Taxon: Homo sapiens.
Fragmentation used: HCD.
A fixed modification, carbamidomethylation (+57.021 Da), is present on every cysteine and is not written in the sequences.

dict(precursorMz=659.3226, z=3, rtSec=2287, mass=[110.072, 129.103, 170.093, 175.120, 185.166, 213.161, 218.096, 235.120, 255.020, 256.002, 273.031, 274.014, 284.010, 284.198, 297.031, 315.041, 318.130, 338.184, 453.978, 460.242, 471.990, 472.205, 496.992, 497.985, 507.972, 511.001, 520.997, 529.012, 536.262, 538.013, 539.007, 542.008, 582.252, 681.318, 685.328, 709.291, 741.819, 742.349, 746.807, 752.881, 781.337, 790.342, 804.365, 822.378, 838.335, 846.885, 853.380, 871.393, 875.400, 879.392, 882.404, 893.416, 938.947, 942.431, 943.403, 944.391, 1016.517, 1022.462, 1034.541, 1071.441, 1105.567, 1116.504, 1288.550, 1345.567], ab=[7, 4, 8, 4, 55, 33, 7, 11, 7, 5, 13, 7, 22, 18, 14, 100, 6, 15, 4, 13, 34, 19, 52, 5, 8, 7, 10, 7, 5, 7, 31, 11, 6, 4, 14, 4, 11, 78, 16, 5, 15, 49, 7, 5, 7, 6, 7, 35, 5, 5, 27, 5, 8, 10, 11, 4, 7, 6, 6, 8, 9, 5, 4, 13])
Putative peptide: VLALPHGGN(+0.98)SSAEGGRPGPSD
Estimated probability: 99%
Mods: deamidation on N9 | Formula: C82H130N26O31 | Calculated mass: 1974.9395 Da | Mass error: +3.3 ppm | Protein: Leucine-rich repeat and fibronectin type-III domain-containing protein 4 (LRFN4, Q6PJG9)
Peak labels: 110.072: imm(H), 185.166: a2+, 213.161: b2+, 235.120: int PH, 284.198: b3+, 318.130: y3+, 472.205: y5+, 685.328: y7+, 741.819: y16++, 742.349: y8+, 752.881: b16++, 781.337: y17-H2O++, 790.342: y17++, 846.885: y18++, 853.380: y9-H2O+, 871.393: y9+, 882.404: y19++, 938.947: y20++, 942.431: y10+, 1016.517: b11-H2O+, 1105.567: b12+, 1116.504: y12+, 1288.550: y14+, 1345.567: y15+